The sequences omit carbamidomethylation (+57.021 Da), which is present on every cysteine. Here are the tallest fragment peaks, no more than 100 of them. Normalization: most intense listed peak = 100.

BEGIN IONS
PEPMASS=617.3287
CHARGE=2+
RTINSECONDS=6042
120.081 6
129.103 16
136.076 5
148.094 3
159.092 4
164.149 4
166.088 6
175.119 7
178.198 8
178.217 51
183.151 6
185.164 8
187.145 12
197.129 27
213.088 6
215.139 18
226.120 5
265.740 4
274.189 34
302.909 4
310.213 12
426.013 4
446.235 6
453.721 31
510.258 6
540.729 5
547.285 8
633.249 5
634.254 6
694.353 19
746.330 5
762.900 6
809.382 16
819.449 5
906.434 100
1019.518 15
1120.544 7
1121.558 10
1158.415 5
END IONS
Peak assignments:
y1 175.119
y2 274.189
y4 446.235
y5 547.285
y6 694.353
y7 809.382
y8 906.434
y8(2+) 453.721
y9 1019.518
y9(2+) 510.258
b2 215.139
b2-18 197.129
b3-18 310.213
a2 187.145
int. PD 213.088
int. PDFTGD 633.249
F immonium 120.081
Best candidate: ITLPDFTGDVR
Estimated confidence: secure
PTMs: none; Formula: C55H88N14O18; Calculated mass: 1232.6401 Da; Bond coverage: 8 of 10; Measured neutral mass: 1232.643 Da

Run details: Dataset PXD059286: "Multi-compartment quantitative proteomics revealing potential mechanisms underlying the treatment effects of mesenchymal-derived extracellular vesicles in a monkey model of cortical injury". The biological material was derived from Macaca mulatta. Enzyme: trypsin. Spectra were recorded on Orbitrap Fusion Lumos using HCD fragmentation.